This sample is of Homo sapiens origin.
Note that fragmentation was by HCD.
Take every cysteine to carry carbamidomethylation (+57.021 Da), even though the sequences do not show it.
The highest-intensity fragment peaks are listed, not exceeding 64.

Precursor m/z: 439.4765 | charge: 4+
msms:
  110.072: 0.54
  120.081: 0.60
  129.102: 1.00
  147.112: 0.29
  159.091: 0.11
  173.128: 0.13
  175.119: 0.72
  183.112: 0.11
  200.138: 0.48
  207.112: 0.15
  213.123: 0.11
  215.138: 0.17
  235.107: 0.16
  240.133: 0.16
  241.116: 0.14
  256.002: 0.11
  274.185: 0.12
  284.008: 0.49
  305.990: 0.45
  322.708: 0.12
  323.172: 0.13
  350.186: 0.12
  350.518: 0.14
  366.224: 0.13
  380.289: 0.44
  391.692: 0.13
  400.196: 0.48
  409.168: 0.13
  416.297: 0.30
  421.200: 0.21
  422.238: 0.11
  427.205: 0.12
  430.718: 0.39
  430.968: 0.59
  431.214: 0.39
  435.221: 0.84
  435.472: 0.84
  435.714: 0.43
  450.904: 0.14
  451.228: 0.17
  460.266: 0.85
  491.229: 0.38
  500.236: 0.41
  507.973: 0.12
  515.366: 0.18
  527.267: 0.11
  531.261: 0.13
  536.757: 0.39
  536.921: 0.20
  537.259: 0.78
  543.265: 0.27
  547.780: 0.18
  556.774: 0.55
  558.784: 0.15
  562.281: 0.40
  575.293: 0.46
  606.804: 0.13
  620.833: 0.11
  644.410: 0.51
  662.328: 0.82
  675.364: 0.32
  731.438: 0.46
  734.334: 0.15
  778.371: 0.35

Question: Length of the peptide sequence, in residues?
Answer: The peptide has 14 residues.

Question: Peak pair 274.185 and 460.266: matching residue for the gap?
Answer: With a residue mass of 186.079, tryptophan (W) matches the gap of 186.081.

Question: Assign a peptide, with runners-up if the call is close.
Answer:
#1 KEEQKLEAHSDWVR	very high

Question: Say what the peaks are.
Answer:
m/z 110.072: immonium H
m/z 159.091: immonium W
m/z 175.119: y1
m/z 240.133: b2-H2O
m/z 241.116: b2-NH3
m/z 274.185: y2
m/z 400.196: y6++
m/z 427.205: y7-NH3++
m/z 435.221: p-NH3++++
m/z 435.472: p-NH3++++ M+1
m/z 435.714: y7++
m/z 451.228: internal LEAH
m/z 460.266: y3
m/z 491.229: y8-H2O++
m/z 500.236: y8++
m/z 556.774: y9++
m/z 575.293: y4
m/z 662.328: y5

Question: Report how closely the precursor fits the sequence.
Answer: m/z (calc) = 439.4760; error = +1.2 ppm.